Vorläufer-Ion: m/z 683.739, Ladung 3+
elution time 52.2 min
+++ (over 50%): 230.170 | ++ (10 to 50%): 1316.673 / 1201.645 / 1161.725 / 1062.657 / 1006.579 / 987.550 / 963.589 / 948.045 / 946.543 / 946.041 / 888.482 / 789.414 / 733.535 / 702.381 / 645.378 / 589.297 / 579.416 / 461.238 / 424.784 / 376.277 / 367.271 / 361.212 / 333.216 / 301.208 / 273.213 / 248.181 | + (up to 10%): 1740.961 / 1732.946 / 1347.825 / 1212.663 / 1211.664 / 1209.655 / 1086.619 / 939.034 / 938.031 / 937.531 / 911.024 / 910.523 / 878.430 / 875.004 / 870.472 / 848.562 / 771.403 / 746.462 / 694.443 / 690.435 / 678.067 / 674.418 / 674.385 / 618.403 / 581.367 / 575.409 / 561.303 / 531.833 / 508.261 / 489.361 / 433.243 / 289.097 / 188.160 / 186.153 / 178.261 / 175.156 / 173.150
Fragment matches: 376.277 y1, 733.535 y2, 367.271 y2(2+), 848.562 y3, 424.784 y3(2+), 963.589 y4, 1062.657 y5, 531.833 y5(2+), 1161.725 y6, 581.367 y6(2+), 1347.825 y8, 674.418 y8(2+), 875.004 y11(2+), 301.208 b1, 461.238 b2, 589.297 b3, 702.381 b4, 789.414 b5, 888.482 b6, 987.550 b7, 1086.619 b8, 1201.645 b9, 1316.673 b10, 771.403 b5-18, 870.472 b6-18, 273.213 a1, 433.243 a2, 561.303 a3, 674.385 a4, 678.067 precursor-17(3+), 289.097 int(C[Carbamidomethyl]Q), 230.170 whole tag
Peptide matches:
* [TMT6plex]-AC[Carbamidomethyl]QLSVVVDDK[TMT6plex]K[TMT6plex] (99%)
Calculated mass: 2048.1908 Da; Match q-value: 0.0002; Neutral mass: 2048.195 Da

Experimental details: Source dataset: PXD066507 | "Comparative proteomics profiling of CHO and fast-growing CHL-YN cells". The sample was taken from Cricetulus griseus. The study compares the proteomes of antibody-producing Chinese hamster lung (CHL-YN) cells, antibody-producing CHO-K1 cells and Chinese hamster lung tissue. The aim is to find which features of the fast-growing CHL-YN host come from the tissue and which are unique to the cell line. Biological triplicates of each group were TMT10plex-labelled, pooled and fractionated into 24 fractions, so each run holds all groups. RIPA lysis, DTT/iodoacetamide, SP3 cleanup, on-bead trypsin digestion, TMT10plex labelling, pooling, basic reversed-phase fractionation into 24 fractions; nanoLC C18 90 min gradient, Orbitrap Fusion Lumos, data-dependent top-15 HCD MS2. Peptides were generated by digestion with trypsin. For these measurements the instrument was Orbitrap Fusion Lumos and fragmentation was done by HCD.